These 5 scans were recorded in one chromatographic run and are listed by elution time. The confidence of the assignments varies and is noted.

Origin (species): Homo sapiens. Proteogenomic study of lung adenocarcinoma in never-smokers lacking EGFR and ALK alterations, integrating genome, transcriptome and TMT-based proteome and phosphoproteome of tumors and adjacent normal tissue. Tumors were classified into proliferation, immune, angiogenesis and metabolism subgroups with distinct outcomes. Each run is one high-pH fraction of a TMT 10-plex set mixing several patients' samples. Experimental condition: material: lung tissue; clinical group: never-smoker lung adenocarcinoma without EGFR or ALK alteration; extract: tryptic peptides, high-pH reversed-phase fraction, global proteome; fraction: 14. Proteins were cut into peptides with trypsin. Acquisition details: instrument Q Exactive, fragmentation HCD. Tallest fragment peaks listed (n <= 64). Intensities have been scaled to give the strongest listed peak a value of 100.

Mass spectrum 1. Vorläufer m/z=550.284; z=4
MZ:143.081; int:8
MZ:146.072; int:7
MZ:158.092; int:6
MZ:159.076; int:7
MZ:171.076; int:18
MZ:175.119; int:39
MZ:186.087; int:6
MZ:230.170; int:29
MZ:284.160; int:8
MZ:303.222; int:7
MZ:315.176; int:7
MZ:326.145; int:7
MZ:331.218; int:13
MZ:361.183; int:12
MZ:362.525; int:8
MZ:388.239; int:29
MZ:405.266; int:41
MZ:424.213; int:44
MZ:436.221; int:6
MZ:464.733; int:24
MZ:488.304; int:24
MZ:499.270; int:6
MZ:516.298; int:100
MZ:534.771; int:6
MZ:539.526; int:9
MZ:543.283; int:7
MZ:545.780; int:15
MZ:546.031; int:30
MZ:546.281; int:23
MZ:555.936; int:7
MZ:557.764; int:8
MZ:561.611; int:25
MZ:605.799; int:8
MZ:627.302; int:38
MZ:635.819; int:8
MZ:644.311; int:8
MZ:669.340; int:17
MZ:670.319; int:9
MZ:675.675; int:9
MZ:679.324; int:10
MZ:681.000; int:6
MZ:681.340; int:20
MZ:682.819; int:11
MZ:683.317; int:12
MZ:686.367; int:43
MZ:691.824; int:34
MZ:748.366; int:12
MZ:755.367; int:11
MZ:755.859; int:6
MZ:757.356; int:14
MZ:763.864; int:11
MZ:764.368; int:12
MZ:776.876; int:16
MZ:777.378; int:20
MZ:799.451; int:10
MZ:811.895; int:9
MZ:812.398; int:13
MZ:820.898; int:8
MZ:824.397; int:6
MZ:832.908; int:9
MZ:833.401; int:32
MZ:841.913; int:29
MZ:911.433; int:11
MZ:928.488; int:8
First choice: [TMT6plex]-TGQP[Oxidation]GLEGERGPP[Oxidation]GSRGER
Confidence: 75%
Close rivals: another sequence or form - 25%
Explained peaks:
MZ:143.081; int:8; annotation:int. P[Oxidation]G-CO
MZ:146.072; int:7; annotation:unassigned
MZ:158.092; int:6; annotation:y_1-NH3
MZ:159.076; int:7; annotation:unassigned
MZ:171.076; int:18; annotation:int. P[Oxidation]G
MZ:175.119; int:39; annotation:y_1
MZ:186.087; int:6; annotation:int. GQ
MZ:230.170; int:29; annotation:intact tag
MZ:284.160; int:8; annotation:int. P[Oxidation]GL
MZ:303.222; int:7; annotation:a_1
MZ:315.176; int:7; annotation:unassigned
MZ:326.145; int:7; annotation:unassigned
MZ:331.218; int:13; annotation:b_1
MZ:361.183; int:12; annotation:y_3
MZ:362.525; int:8; annotation:unassigned
MZ:388.239; int:29; annotation:b_2
MZ:405.266; int:41; annotation:unassigned
MZ:424.213; int:44; annotation:y_12^3
MZ:436.221; int:6; annotation:y_8^2
MZ:464.733; int:24; annotation:y_9^2
MZ:488.304; int:24; annotation:a_3
MZ:499.270; int:6; annotation:b_3-NH3
MZ:516.298; int:100; annotation:b_3
MZ:534.771; int:6; annotation:unassigned
MZ:539.526; int:9; annotation:unassigned
MZ:543.283; int:7; annotation:unassigned
MZ:545.780; int:15; annotation:precursor-H2O^4
MZ:546.031; int:30; annotation:precursor-NH3^4
MZ:546.281; int:23; annotation:precursor-NH3^4+i
MZ:555.936; int:7; annotation:unassigned
MZ:557.764; int:8; annotation:unassigned
MZ:561.611; int:25; annotation:y_16^3
MZ:605.799; int:8; annotation:unassigned
MZ:627.302; int:38; annotation:y_12-NH3^2
MZ:635.819; int:8; annotation:y_12^2
MZ:644.311; int:8; annotation:y_6-NH3
MZ:669.340; int:17; annotation:b_5-NH3
MZ:670.319; int:9; annotation:unassigned
MZ:675.675; int:9; annotation:unassigned
MZ:679.324; int:10; annotation:unassigned
MZ:681.000; int:6; annotation:unassigned
MZ:681.340; int:20; annotation:unassigned
MZ:682.819; int:11; annotation:unassigned
MZ:683.317; int:12; annotation:unassigned
MZ:686.367; int:43; annotation:b_5
MZ:691.824; int:34; annotation:y_13-NH3^2
MZ:748.366; int:12; annotation:y_14-NH3^2
MZ:755.367; int:11; annotation:unassigned
MZ:755.859; int:6; annotation:unassigned
MZ:757.356; int:14; annotation:y_7-NH3
MZ:763.864; int:11; annotation:unassigned
MZ:764.368; int:12; annotation:unassigned
MZ:776.876; int:16; annotation:y_15-NH3^2
MZ:777.378; int:20; annotation:y_15-NH3^2+i
MZ:799.451; int:10; annotation:b_6
MZ:811.895; int:9; annotation:unassigned
MZ:812.398; int:13; annotation:unassigned
MZ:820.898; int:8; annotation:unassigned
MZ:824.397; int:6; annotation:unassigned
MZ:832.908; int:9; annotation:b_15-NH3^2
MZ:833.401; int:32; annotation:y_16-NH3^2
MZ:841.913; int:29; annotation:y_16^2
MZ:911.433; int:11; annotation:y_9-NH3
MZ:928.488; int:8; annotation:b_7

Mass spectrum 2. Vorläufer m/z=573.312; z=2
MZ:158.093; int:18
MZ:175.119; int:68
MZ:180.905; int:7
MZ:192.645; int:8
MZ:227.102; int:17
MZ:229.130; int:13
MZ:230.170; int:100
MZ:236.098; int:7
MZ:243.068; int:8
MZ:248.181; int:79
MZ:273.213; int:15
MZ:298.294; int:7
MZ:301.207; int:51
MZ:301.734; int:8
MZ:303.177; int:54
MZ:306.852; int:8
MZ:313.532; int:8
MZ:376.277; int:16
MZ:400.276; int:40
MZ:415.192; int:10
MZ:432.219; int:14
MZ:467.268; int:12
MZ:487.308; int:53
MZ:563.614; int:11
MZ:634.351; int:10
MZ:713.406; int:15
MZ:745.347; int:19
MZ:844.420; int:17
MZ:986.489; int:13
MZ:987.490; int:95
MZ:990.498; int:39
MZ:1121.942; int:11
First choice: [TMT6plex]-AVSPEEGAR isolated at M+1
Confidence: 99%
Modified residues: a TMT 6/10/11-plex tag on the N-terminus
Chemical formula: C45[13C]4H82N13[15N]O17
Bond coverage: 6 of 8
Organism: Homo sapiens
Stretches of unproven order: P4-E5, G7-A8
Explained peaks:
MZ:158.093; int:18; annotation:y_1-NH3
MZ:175.119; int:68; annotation:y_1
MZ:180.905; int:7; annotation:unassigned
MZ:192.645; int:8; annotation:unassigned
MZ:227.102; int:17; annotation:int. PE
MZ:229.130; int:13; annotation:y_2-NH3
MZ:230.170; int:100; annotation:intact tag
MZ:236.098; int:7; annotation:unassigned
MZ:243.068; int:8; annotation:unassigned
MZ:248.181; int:79; annotation:unassigned
MZ:273.213; int:15; annotation:a_1
MZ:298.294; int:7; annotation:unassigned
MZ:301.207; int:51; annotation:b_1
MZ:301.734; int:8; annotation:unassigned
MZ:303.177; int:54; annotation:y_3
MZ:306.852; int:8; annotation:unassigned
MZ:313.532; int:8; annotation:unassigned
MZ:376.277; int:16; annotation:unassigned
MZ:400.276; int:40; annotation:b_2
MZ:415.192; int:10; annotation:y_4-NH3
MZ:432.219; int:14; annotation:y_4
MZ:467.268; int:12; annotation:unassigned
MZ:487.308; int:53; annotation:b_3
MZ:563.614; int:11; annotation:unassigned
MZ:634.351; int:10; annotation:unassigned
MZ:713.406; int:15; annotation:b_5
MZ:745.347; int:19; annotation:y_7
MZ:844.420; int:17; annotation:y_8
MZ:986.489; int:13; annotation:unassigned
MZ:987.490; int:95; annotation:unassigned
MZ:990.498; int:39; annotation:unassigned
MZ:1121.942; int:11; annotation:unassigned

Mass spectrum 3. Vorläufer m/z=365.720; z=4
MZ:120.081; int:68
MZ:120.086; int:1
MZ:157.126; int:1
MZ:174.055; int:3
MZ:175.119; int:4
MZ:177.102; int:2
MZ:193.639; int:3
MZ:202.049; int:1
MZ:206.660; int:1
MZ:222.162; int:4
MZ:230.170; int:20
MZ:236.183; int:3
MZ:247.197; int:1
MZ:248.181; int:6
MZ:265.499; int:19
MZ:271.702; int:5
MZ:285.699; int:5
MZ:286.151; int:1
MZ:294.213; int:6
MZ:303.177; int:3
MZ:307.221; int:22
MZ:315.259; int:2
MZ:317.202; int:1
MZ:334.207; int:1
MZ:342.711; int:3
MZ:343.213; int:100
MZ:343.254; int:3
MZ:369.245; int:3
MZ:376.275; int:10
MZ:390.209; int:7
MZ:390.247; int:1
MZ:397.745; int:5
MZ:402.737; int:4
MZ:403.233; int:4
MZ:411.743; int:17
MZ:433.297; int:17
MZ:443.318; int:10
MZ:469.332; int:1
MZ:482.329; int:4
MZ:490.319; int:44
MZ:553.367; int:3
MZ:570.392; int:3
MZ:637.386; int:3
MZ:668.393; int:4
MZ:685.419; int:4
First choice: [TMT6plex]-RLADHFGGK[TMT6plex] isolated at M+1
Confidence: 99%
Modified residues: a TMT 6/10/11-plex tag on the N-terminus and a TMT 6/10/11-plex tag on K9
Chemical formula: C60[13C]8H109N17[15N]2O16
Bond coverage: 7 of 8
Stretches of unproven order: L2-A3
Explained peaks:
MZ:120.081; int:68; annotation:imm F
MZ:120.086; int:1; annotation:unassigned
MZ:157.126; int:1; annotation:unassigned
MZ:174.055; int:3; annotation:unassigned
MZ:175.119; int:4; annotation:unassigned
MZ:177.102; int:2; annotation:unassigned
MZ:193.639; int:3; annotation:b_1^2
MZ:202.049; int:1; annotation:unassigned
MZ:206.660; int:1; annotation:unassigned
MZ:222.162; int:4; annotation:unassigned
MZ:230.170; int:20; annotation:intact tag
MZ:236.183; int:3; annotation:unassigned
MZ:247.197; int:1; annotation:unassigned
MZ:248.181; int:6; annotation:unassigned
MZ:265.499; int:19; annotation:unassigned
MZ:271.702; int:5; annotation:unassigned
MZ:285.699; int:5; annotation:b_3^2
MZ:286.151; int:1; annotation:unassigned
MZ:294.213; int:6; annotation:unassigned
MZ:303.177; int:3; annotation:unassigned
MZ:307.221; int:22; annotation:unassigned
MZ:315.259; int:2; annotation:unassigned
MZ:317.202; int:1; annotation:unassigned
MZ:334.207; int:1; annotation:b_4-H2O^2
MZ:342.711; int:3; annotation:unassigned
MZ:343.213; int:100; annotation:b_4^2
MZ:343.254; int:3; annotation:unassigned
MZ:369.245; int:3; annotation:unassigned
MZ:376.275; int:10; annotation:y_1
MZ:390.209; int:7; annotation:unassigned
MZ:390.247; int:1; annotation:unassigned
MZ:397.745; int:5; annotation:unassigned
MZ:402.737; int:4; annotation:b_5-H2O^2
MZ:403.233; int:4; annotation:b_5-NH3^2
MZ:411.743; int:17; annotation:b_5^2
MZ:433.297; int:17; annotation:y_2
MZ:443.318; int:10; annotation:unassigned
MZ:469.332; int:1; annotation:unassigned
MZ:482.329; int:4; annotation:b_2-NH3
MZ:490.319; int:44; annotation:y_3
MZ:553.367; int:3; annotation:b_3-NH3
MZ:570.392; int:3; annotation:b_3
MZ:637.386; int:3; annotation:y_4
MZ:668.393; int:4; annotation:b_4-NH3
MZ:685.419; int:4; annotation:b_4

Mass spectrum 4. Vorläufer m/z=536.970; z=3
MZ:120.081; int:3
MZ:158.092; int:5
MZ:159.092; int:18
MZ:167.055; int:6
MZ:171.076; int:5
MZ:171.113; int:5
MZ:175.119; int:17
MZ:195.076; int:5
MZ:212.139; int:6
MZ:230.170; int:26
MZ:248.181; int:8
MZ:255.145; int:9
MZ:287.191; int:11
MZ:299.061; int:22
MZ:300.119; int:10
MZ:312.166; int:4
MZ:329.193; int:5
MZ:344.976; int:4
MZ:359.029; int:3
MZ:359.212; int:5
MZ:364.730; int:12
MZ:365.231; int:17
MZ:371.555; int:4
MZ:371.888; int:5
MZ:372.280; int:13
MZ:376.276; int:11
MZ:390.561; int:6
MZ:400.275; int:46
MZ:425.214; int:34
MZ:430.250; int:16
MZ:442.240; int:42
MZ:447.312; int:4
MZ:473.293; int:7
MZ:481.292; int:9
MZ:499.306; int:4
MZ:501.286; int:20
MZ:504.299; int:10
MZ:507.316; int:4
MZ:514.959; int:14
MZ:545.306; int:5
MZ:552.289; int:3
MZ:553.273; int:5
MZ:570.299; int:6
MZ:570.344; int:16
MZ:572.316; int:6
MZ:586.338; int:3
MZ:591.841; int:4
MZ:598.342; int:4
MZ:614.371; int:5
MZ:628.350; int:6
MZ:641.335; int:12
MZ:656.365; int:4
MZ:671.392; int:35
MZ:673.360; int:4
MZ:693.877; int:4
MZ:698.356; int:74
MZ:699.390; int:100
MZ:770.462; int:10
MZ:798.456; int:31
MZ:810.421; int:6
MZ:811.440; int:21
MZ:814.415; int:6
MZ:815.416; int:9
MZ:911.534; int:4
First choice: [TMT6plex]-GLP[Oxidation]GEVLGAQP[Oxidation]GPR
Confidence: 75%
Close rivals: another sequence or form - 25%
Explained peaks:
MZ:120.081; int:3; annotation:unassigned
MZ:158.092; int:5; annotation:y_1-NH3
MZ:159.092; int:18; annotation:unassigned
MZ:167.055; int:6; annotation:unassigned
MZ:171.076; int:5; annotation:int. P[Oxidation]G
MZ:171.113; int:5; annotation:int. LG
MZ:175.119; int:17; annotation:y_1
MZ:195.076; int:5; annotation:unassigned
MZ:212.139; int:6; annotation:unassigned
MZ:230.170; int:26; annotation:intact tag
MZ:248.181; int:8; annotation:unassigned
MZ:255.145; int:9; annotation:y_2-NH3
MZ:287.191; int:11; annotation:b_1
MZ:299.061; int:22; annotation:unassigned
MZ:300.119; int:10; annotation:int. P[Oxidation]GE
MZ:312.166; int:4; annotation:y_3-NH3
MZ:329.193; int:5; annotation:y_3
MZ:344.976; int:4; annotation:unassigned
MZ:359.029; int:3; annotation:unassigned
MZ:359.212; int:5; annotation:unassigned
MZ:364.730; int:12; annotation:unassigned
MZ:365.231; int:17; annotation:unassigned
MZ:371.555; int:4; annotation:unassigned
MZ:371.888; int:5; annotation:unassigned
MZ:372.280; int:13; annotation:a_2
MZ:376.276; int:11; annotation:unassigned
MZ:390.561; int:6; annotation:unassigned
MZ:400.275; int:46; annotation:b_2
MZ:425.214; int:34; annotation:y_4-NH3
MZ:430.250; int:16; annotation:unassigned
MZ:442.240; int:42; annotation:y_4
MZ:447.312; int:4; annotation:unassigned
MZ:473.293; int:7; annotation:unassigned
MZ:481.292; int:9; annotation:unassigned
MZ:499.306; int:4; annotation:unassigned
MZ:501.286; int:20; annotation:unassigned
MZ:504.299; int:10; annotation:unassigned
MZ:507.316; int:4; annotation:unassigned
MZ:514.959; int:14; annotation:unassigned
MZ:545.306; int:5; annotation:unassigned
MZ:552.289; int:3; annotation:unassigned
MZ:553.273; int:5; annotation:y_5-NH3
MZ:570.299; int:6; annotation:y_5
MZ:570.344; int:16; annotation:b_4
MZ:572.316; int:6; annotation:unassigned
MZ:586.338; int:3; annotation:unassigned
MZ:591.841; int:4; annotation:unassigned
MZ:598.342; int:4; annotation:unassigned
MZ:614.371; int:5; annotation:unassigned
MZ:628.350; int:6; annotation:unassigned
MZ:641.335; int:12; annotation:y_6
MZ:656.365; int:4; annotation:unassigned
MZ:671.392; int:35; annotation:a_5
MZ:673.360; int:4; annotation:unassigned
MZ:693.877; int:4; annotation:unassigned
MZ:698.356; int:74; annotation:y_7
MZ:699.390; int:100; annotation:b_5
MZ:770.462; int:10; annotation:a_6
MZ:798.456; int:31; annotation:b_6
MZ:810.421; int:6; annotation:unassigned
MZ:811.440; int:21; annotation:y_8
MZ:814.415; int:6; annotation:unassigned
MZ:815.416; int:9; annotation:unassigned
MZ:911.534; int:4; annotation:b_7

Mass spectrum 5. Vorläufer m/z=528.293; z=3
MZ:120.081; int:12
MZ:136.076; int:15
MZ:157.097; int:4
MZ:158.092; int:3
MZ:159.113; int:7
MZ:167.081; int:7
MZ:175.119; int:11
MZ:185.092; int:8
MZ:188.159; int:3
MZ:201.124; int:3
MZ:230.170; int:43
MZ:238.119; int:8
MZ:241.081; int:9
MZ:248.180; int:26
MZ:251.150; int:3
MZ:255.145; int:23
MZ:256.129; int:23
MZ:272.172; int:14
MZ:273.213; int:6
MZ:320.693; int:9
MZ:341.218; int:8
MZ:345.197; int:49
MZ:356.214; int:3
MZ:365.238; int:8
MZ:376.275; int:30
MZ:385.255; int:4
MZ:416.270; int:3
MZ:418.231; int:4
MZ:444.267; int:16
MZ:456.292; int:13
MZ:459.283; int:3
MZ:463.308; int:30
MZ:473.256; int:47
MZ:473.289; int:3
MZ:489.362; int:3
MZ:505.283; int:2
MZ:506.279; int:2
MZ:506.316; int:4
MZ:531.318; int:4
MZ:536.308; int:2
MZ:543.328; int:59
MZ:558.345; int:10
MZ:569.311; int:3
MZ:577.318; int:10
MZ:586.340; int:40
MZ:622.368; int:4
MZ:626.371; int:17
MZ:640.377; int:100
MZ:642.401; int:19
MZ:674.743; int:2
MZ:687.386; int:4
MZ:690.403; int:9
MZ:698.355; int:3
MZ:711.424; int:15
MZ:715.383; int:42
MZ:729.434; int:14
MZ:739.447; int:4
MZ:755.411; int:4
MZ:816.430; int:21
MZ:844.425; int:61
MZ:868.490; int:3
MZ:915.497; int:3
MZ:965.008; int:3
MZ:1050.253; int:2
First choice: [TMT6plex]-N[Deamidated]QLEEVPSALPR
Confidence: 98%
Modified residues: a TMT 6/10/11-plex tag on the N-terminus and deamidation on N1
Chemical formula: C66[13C]4H116N17[15N]O23
Bond coverage: 11 of 11
Organism: Homo sapiens
Stretches of unproven order: none
Explained peaks:
MZ:120.081; int:12; annotation:unassigned
MZ:136.076; int:15; annotation:unassigned
MZ:157.097; int:4; annotation:int. PS-CO
MZ:158.092; int:3; annotation:y_1-NH3
MZ:159.113; int:7; annotation:unassigned
MZ:167.081; int:7; annotation:int. PS-H2O
MZ:175.119; int:11; annotation:y_1
MZ:185.092; int:8; annotation:int. PS
MZ:188.159; int:3; annotation:unassigned
MZ:201.124; int:3; annotation:unassigned
MZ:230.170; int:43; annotation:intact tag
MZ:238.119; int:8; annotation:int. PSA-H2O
MZ:241.081; int:9; annotation:unassigned
MZ:248.180; int:26; annotation:unassigned
MZ:251.150; int:3; annotation:unassigned
MZ:255.145; int:23; annotation:y_2-NH3
MZ:256.129; int:23; annotation:int. PSA
MZ:272.172; int:14; annotation:y_2
MZ:273.213; int:6; annotation:unassigned
MZ:320.693; int:9; annotation:y_6^2
MZ:341.218; int:8; annotation:unassigned
MZ:345.197; int:49; annotation:b_1
MZ:356.214; int:3; annotation:unassigned
MZ:365.238; int:8; annotation:unassigned
MZ:376.275; int:30; annotation:unassigned
MZ:385.255; int:4; annotation:y_3
MZ:416.270; int:3; annotation:unassigned
MZ:418.231; int:4; annotation:unassigned
MZ:444.267; int:16; annotation:unassigned
MZ:456.292; int:13; annotation:y_4
MZ:459.283; int:3; annotation:unassigned
MZ:463.308; int:30; annotation:unassigned
MZ:473.256; int:47; annotation:b_2
MZ:473.289; int:3; annotation:unassigned
MZ:489.362; int:3; annotation:unassigned
MZ:505.283; int:2; annotation:unassigned
MZ:506.279; int:2; annotation:unassigned
MZ:506.316; int:4; annotation:unassigned
MZ:531.318; int:4; annotation:unassigned
MZ:536.308; int:2; annotation:unassigned
MZ:543.328; int:59; annotation:y_5
MZ:558.345; int:10; annotation:a_3
MZ:569.311; int:3; annotation:b_3-NH3
MZ:577.318; int:10; annotation:unassigned
MZ:586.340; int:40; annotation:b_3
MZ:622.368; int:4; annotation:y_6-H2O
MZ:626.371; int:17; annotation:unassigned
MZ:640.377; int:100; annotation:y_6
MZ:642.401; int:19; annotation:unassigned
MZ:674.743; int:2; annotation:unassigned
MZ:687.386; int:4; annotation:a_4
MZ:690.403; int:9; annotation:unassigned
MZ:698.355; int:3; annotation:b_4-NH3
MZ:711.424; int:15; annotation:unassigned
MZ:715.383; int:42; annotation:b_4
MZ:729.434; int:14; annotation:unassigned
MZ:739.447; int:4; annotation:y_7
MZ:755.411; int:4; annotation:unassigned
MZ:816.430; int:21; annotation:a_5
MZ:844.425; int:61; annotation:b_5
MZ:868.490; int:3; annotation:y_8
MZ:915.497; int:3; annotation:unassigned
MZ:965.008; int:3; annotation:unassigned
MZ:1050.253; int:2; annotation:unassigned